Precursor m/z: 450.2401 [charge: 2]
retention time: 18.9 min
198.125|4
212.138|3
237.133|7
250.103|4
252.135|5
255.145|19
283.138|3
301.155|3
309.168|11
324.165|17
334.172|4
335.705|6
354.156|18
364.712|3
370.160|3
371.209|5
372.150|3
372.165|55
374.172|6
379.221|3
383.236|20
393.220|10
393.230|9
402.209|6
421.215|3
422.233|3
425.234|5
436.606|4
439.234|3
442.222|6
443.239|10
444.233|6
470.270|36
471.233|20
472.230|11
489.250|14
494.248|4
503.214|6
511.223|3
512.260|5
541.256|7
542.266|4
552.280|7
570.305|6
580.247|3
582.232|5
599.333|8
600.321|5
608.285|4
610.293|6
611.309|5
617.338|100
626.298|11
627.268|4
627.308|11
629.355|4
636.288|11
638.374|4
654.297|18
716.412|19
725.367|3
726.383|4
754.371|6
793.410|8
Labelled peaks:
m/z 383.236: y3+
m/z 470.270: y4+
m/z 617.338: y5+
m/z 309.168: y5++
m/z 716.412: y6+
m/z 393.220: y7++
m/z 283.138: b4+
m/z 654.297: b7+
m/z 599.333: y5-H2O+
m/z 600.321: y5-NH3+
m/z 636.288: b7-H2O+
m/z 255.145: a4+
m/z 626.298: a7+
m/z 324.165: int SHV
m/z 334.172: int VFS
m/z 354.156: int FSH-H2O
m/z 372.165: int FSH
m/z 471.233: int VFSH
Possible peptides: {"GGS[Dehydrated]VFSHVK": 0.90}
Modifications: dehydration on S3
Monoisotopic mass: 898.4661 Da
Bond coverage: 6 of 8
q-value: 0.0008
Protein: 2-oxoacid ferredoxin oxidoreductase Vor (vor, A0A0H3CCR2)
Location: 762-770
Protein's organism: Caulobacter vibrioides
Order not fixed by the main ion series: V8-K9

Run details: The biological material was derived from Caulobacter vibrioides NA1000. Experimental condition: strain: NA1000; material: whole cells. Proteolysis was carried out with trypsin. MS used: timsTOF Pro.